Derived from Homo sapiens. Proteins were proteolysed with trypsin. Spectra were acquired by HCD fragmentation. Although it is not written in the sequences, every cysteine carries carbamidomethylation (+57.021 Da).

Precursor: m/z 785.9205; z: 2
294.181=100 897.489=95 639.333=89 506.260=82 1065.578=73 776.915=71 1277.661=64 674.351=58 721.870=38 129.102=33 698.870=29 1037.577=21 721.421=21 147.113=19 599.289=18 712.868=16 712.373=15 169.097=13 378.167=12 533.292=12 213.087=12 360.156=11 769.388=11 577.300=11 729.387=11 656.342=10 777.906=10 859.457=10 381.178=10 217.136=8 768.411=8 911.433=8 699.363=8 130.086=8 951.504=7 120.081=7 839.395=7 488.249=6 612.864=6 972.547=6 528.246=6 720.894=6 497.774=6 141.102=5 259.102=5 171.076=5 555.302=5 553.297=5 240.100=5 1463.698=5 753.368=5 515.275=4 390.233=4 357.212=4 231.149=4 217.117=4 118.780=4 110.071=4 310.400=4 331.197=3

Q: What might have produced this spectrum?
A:
* [Acetyl]-ASGNARIGKPAPDFK (prob. 99%)

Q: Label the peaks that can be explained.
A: 120.081 (Imm-F); 129.102 (y1-H2O+); 130.086 (y1-NH3+); 141.102 (int PA-CO); 147.113 (y1+); 169.097 (int PA); 213.087 (int PD); 240.100 (b3-H2O+); 259.102 (int SGN); 294.181 (y2+); 360.156 (int PDF); 381.178 (int PAPD); 488.249 (y4-H2O+); 497.774 (b10++); 506.260 (y4+); 528.246 (int PAPDF); 533.292 (b11++); 577.300 (y5+); 599.289 (b6+); 639.333 (b13++); 656.342 (y6-H2O+); 674.351 (y6+); 712.373 (b7+); 712.868 (b14++); 769.388 (b8+); 776.915 (parent-H2O++); 897.489 (b9+); 972.547 (y9+); 1037.577 (a11+); 1065.578 (b11+); 1277.661 (b13+)